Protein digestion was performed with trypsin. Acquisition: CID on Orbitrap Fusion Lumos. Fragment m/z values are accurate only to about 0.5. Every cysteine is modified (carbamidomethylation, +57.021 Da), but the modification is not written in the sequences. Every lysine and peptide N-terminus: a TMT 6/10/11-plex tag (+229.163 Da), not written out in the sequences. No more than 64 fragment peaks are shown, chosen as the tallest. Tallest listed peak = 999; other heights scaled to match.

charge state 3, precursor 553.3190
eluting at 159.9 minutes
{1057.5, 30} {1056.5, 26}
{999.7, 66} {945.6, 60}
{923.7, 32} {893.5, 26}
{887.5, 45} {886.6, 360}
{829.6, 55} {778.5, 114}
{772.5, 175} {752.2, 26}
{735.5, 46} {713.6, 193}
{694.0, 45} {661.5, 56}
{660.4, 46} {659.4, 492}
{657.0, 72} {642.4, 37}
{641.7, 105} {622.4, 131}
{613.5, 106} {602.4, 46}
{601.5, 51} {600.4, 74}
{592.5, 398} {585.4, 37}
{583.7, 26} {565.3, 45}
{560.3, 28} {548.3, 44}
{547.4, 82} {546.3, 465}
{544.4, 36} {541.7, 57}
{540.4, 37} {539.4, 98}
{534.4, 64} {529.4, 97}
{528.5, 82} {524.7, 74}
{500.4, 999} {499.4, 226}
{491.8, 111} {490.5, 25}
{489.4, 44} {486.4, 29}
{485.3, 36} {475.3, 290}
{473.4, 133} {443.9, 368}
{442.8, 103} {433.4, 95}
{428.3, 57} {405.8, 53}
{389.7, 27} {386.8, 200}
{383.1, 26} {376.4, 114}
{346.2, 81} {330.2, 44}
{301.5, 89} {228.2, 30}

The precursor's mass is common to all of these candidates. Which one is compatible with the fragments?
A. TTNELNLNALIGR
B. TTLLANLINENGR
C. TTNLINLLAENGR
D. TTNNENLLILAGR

The answer is C. b and y ions matched to peaks: 4 for A, 4 for B, 12 for C and 6 for D.

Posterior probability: 99%
Marked peaks: 346.2 (y3), 386.8 (y7²⁺), 443.9 (y8²⁺ or b6²⁺), 475.3 (y4), 500.4 (y9²⁺ or b7²⁺), 546.3 (y5 or b3), 592.5 (b9²⁺), 657.0 (b10²⁺), 659.4 (y6 or b4), 772.5 (y7 or b5), 886.6 (y8 or b6)